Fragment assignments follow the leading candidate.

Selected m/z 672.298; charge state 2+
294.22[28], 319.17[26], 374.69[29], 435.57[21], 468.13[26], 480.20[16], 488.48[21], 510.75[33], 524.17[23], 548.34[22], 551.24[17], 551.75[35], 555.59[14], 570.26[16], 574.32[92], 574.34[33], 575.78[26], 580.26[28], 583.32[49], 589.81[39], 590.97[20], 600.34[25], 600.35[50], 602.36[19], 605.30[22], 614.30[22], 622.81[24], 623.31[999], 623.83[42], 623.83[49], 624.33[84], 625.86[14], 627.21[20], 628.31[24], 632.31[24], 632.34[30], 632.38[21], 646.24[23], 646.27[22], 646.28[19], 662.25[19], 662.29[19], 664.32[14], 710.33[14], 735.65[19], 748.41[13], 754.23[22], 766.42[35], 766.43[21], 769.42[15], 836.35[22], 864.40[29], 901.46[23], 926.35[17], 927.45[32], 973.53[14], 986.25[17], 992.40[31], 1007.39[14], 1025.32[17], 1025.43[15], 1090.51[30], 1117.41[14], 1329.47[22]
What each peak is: y3 319.17, b4 480.20, y9 2+ 510.75, y6-NH3 583.32, y6 600.35, precursor-H3PO4 2+ 623.31, b6-H3PO4 646.27, y8-H3PO4 766.42, y8 864.40, b9-H3PO4 927.45, b9 1025.43
Suggested sequence: S(ph)VGRPS(ph)PLASGR (0.90)
Mods: phosphorylation on S1 and phosphorylation on S6 | Molecular formula: C49H88N18O22P2 | Theoretical neutral mass: 1342.5796 Da | Intensity explained: 50% | From protein: USP6 N-terminal-like protein (USP6NL, Q92738) | Location: 391-402 | Taxon: Homo sapiens | Residues the ladder does not order: S1-G3, P5-S6, P7-A9, S10-R12

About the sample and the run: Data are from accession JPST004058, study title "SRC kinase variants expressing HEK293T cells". The sample derives from Homo sapiens. Sample conditions: strain: HEK293T; material: cell lysate; extract: TiO2 phosphopeptide enrichment; genotype: GFP only (control). Digestion was done with trypsin.